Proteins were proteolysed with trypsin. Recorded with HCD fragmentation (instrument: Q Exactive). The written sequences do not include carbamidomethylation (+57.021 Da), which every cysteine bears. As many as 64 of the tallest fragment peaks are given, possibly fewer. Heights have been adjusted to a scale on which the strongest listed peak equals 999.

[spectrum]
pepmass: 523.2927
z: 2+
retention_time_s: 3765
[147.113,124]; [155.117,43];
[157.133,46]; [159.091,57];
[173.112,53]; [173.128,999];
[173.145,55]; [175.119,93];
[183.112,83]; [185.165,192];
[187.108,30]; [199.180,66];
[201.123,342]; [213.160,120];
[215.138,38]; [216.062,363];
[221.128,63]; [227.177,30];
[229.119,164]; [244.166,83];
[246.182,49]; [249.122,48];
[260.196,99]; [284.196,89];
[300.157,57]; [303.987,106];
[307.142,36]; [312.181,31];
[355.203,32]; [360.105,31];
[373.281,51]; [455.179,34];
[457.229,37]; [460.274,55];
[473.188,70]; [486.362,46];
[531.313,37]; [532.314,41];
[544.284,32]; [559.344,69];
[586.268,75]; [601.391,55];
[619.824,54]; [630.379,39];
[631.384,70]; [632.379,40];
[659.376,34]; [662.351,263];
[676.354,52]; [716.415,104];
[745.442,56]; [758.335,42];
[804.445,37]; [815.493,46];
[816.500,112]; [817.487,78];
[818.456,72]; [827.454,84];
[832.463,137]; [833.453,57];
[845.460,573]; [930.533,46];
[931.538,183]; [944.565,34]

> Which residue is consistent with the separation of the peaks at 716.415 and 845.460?
A residue mass of 129.043, that of glutamate (E), matches the observed gap of 129.045.

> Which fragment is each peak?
{"147.113": "y1", "173.128": "a2", "183.112": "b2-H2O", "201.123": "b2", "260.196": "y2", "360.105": "internal EDD", "373.281": "y3", "457.229": "internal DDLL", "473.188": "internal EDDL", "486.362": "y4", "601.391": "y5", "716.415": "y6", "827.454": "y7-H2O", "845.460": "y7"}

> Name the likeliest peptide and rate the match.
TVEDDLLLK (firm, 99%)

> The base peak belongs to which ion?
m/z 173.128 is assigned as a2, that is, the first 2 residues (TV), charge 1+, minus CO.

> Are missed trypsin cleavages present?
There are none.

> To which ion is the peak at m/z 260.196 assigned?
m/z 260.196 is y2: the last 2 residues (LK), charge 1+.